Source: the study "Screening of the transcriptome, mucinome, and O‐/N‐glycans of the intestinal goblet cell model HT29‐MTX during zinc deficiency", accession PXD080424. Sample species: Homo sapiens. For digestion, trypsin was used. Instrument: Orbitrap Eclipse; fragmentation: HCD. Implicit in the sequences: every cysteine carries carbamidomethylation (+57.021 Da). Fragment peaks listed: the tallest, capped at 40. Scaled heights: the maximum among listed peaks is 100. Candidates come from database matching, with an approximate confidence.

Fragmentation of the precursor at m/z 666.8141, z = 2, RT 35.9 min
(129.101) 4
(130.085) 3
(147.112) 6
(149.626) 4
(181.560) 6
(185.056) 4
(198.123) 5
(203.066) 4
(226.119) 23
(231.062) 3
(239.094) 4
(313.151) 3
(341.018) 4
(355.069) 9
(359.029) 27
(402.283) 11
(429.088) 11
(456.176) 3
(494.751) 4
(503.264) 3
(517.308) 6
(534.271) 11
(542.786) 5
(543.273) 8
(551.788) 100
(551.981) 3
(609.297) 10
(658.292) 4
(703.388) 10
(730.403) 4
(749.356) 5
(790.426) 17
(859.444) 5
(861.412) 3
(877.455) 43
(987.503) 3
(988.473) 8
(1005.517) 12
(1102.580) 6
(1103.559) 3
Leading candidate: DDPQSSWDRVK
Conf.: 0.99
Other possibilities: none found
Modifications: none; Molecular formula: C56H85N17O21; Monoisotopic mass: 1331.6106 Da; Mass error: +2.3 ppm; Matched intensity: 76%; Cleavages seen: 9 of 10; Source protein: Apolipoprotein A-I (APOA1, P15497); Species: Bos taurus; Termini: one end was not made by the enzyme; Residues the ladder does not order: R9-V10
Peaks accounted for: 147.112 is y1, 402.283 is y3, 517.308 is y4, 703.388 is y5, 790.426 is y6, 877.455 is y7, 1005.517 is y8, 503.264 is y8++, 1102.580 is y9, 551.788 is y9++, 609.297 is y10++, 231.062 is b2, 456.176 is b4, 129.101 is y1-H2O, 130.085 is y1-NH3, 859.444 is y7-H2O, 987.503 is y8-H2O, 988.473 is y8-NH3, 494.751 is y8-NH3++, 542.786 is y9-H2O++, 543.273 is y9-NH3++, 203.066 is a2, 658.292 is p-NH3++, 198.123 is internal PQ-CO, 226.119 is internal PQ, 313.151 is internal PQS